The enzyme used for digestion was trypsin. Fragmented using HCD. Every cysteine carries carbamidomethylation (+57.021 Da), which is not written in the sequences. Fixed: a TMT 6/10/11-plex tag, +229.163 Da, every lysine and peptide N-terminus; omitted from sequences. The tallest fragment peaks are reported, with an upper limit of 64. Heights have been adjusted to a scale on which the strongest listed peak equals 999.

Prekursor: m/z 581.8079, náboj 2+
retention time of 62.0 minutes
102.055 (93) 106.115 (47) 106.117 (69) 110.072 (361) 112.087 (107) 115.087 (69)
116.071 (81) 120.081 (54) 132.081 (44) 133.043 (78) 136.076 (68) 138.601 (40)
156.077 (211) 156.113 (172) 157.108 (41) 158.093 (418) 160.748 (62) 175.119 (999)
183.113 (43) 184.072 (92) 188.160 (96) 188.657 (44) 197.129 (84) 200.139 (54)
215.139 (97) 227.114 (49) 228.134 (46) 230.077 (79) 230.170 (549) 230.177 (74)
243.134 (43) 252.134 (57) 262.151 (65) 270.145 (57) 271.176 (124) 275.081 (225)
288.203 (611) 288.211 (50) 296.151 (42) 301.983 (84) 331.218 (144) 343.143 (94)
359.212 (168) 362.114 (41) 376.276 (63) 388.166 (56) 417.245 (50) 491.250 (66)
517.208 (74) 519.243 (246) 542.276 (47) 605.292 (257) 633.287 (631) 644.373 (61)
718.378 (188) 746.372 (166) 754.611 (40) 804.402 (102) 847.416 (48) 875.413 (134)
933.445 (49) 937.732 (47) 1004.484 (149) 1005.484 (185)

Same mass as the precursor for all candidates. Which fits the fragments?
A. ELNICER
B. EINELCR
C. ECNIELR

ECNIELR, option C. b and y ion matches: 3 for A, 3 for B and 10 for C.

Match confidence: 0.99
Assignments: 102.055 -> immonium E; 112.087 -> immonium R-NH3; 133.043 -> immonium C(cam); 157.108 -> y1-H2O; 158.093 -> y1-NH3; 175.119 -> y1; 200.139 -> internal-NI-CO; 215.139 -> internal-IE-CO; 228.134 -> internal-NI; 230.170 -> tag ion; 243.134 -> internal-IE; 271.176 -> y2-NH3; 275.081 -> internal-CN; 288.203 -> y2; 331.218 -> a1; 359.212 -> b1; 388.166 -> internal-CNI; 417.245 -> y3; 491.250 -> a2; 517.208 -> internal-CNIE; 519.243 -> b2; 605.292 -> a3; 633.287 -> b3; 644.373 -> y5; 718.378 -> a4; 746.372 -> b4; 804.402 -> y6; 847.416 -> a5; 875.413 -> b5